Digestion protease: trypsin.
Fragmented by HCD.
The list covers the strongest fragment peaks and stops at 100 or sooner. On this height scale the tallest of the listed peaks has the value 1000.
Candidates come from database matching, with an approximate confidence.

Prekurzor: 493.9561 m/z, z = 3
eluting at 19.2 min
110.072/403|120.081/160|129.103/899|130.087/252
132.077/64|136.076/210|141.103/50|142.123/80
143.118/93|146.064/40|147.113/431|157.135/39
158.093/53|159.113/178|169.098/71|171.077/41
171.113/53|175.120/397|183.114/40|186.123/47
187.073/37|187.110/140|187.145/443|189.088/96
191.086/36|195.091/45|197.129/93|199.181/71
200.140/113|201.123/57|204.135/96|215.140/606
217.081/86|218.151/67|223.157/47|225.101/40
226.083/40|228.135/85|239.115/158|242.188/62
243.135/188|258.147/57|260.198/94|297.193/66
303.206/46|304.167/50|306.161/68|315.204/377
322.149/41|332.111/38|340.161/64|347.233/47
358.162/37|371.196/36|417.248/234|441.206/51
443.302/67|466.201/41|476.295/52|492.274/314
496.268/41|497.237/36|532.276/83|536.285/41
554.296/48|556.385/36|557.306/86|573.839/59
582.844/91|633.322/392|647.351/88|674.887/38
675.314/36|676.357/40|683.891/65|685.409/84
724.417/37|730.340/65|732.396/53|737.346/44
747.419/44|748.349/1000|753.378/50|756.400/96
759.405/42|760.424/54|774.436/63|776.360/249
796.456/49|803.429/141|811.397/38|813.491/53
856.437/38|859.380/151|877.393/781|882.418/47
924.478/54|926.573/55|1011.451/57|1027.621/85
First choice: ITTHTLQELKPAK
Estimated probability: 99%
Close rivals: n/a
Formula: C66H114N18O20 | Explained intensity: 37% | Bonds covered: 11 of 12 | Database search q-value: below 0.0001 | Observed mass: 1478.846 Da
Peak annotations:
mz,ion
110.072,imm. H
129.103,y1-H2O
130.087,y1-NH3
147.113,y1
187.145,a2
197.129,b2-H2O
200.140,y2-H2O
201.123,y2-NH3
215.140,b2
218.151,y2
297.193,y3-H2O
315.204,y3
340.161,TTH internal
371.196,LQE internal
443.302,y4
536.285,b5-H2O
554.296,b5
556.385,y5
573.839,y10-H2O++
582.844,y10++
674.887,y12-H2O++
683.891,y12++
796.456,y7-NH3
813.491,y7
924.478,b8
926.573,y8
1027.621,y9